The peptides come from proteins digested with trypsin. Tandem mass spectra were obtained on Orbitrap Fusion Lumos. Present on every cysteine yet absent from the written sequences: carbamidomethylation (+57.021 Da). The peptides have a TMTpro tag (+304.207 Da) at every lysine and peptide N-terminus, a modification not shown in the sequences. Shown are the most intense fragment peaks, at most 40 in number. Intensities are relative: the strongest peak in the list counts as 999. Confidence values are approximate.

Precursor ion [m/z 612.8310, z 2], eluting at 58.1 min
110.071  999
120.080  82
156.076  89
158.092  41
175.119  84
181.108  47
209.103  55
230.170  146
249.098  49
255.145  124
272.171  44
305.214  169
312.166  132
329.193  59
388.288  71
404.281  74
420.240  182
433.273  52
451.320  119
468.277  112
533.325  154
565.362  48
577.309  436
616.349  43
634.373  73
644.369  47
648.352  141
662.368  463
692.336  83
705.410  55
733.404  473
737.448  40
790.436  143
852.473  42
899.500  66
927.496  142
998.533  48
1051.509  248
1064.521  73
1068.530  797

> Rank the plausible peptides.
VEDFTGPR (0.99)

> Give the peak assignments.
577.309 y5
305.214 tag ion
533.325 b2
648.352 b3
312.166 y3-NH3
255.145 y2-NH3
175.119 y1
692.336 y6
120.080 F immonium
404.281 b1
329.193 y3
272.171 y2
158.092 y1-NH3
Looks chimeric with: DLEAHIDTANK/3 at m/z 612.34, with y1 451.320, y2 565.362, b3 662.368, b4 733.404, y4 737.448, y5 852.473